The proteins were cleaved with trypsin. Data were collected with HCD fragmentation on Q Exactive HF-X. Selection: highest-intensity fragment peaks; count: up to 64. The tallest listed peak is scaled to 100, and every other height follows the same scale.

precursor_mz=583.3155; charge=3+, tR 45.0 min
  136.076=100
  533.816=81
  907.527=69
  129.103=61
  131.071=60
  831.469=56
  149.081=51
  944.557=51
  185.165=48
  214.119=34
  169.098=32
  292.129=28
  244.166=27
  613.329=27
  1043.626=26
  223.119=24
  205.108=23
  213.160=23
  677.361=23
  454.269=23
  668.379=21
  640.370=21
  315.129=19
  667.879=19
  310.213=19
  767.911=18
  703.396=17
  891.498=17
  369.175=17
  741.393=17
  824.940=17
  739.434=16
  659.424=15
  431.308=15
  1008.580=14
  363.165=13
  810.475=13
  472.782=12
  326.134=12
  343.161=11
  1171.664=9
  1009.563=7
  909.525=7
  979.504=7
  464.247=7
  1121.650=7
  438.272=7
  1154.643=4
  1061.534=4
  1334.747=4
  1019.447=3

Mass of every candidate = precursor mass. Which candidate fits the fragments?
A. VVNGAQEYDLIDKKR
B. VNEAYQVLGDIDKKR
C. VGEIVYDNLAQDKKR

The answer is B. Matched ions (b and y): 3 for A, 13 for B and 2 for C.

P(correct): 0.99
Peak labels: 431.308 = y3, 659.424 = y5, 831.469 = y7, 944.557 = y8, 472.782 = y8++, 1043.626 = y9, 1334.747 = y11, 667.879 = y11++, 703.396 = y12++, 767.911 = y13++, 824.940 = y14++, 214.119 = b2, 343.161 = b3, 326.134 = b3-NH3, 315.129 = internal NEA, 363.165 = internal AYQ, 136.076 = imm(Y), 668.379 = y11++ isotope